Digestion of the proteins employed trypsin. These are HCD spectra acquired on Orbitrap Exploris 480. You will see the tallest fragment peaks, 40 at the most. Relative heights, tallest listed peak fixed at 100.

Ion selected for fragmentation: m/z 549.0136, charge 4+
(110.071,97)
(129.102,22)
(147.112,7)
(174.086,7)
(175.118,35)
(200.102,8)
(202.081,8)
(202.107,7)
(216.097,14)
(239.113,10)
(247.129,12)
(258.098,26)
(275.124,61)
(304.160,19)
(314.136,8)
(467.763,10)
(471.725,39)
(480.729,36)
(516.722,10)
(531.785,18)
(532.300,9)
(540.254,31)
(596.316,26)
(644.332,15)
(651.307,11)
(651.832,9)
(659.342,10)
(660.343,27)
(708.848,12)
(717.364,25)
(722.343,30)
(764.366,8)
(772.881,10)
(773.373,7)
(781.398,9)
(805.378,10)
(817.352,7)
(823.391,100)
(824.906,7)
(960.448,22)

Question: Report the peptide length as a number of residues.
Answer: The peptide has 18 residues.

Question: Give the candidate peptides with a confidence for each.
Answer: NSQNTSQNQEQSQRPYKR [99%]

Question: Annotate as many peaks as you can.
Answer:
175.118 y1
467.763 y7^2+
531.785 y8^2+
596.316 y9^2+
660.343 y10^2+
717.364 y11^2+
781.398 y12^2+
824.906 y13^2+
202.081 b2
651.832 y10-17^2+
708.848 y11-17^2+
772.881 y12-17^2+
174.086 a2

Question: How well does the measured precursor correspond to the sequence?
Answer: theoretical_mz=549.0152; error=-3.0 ppm.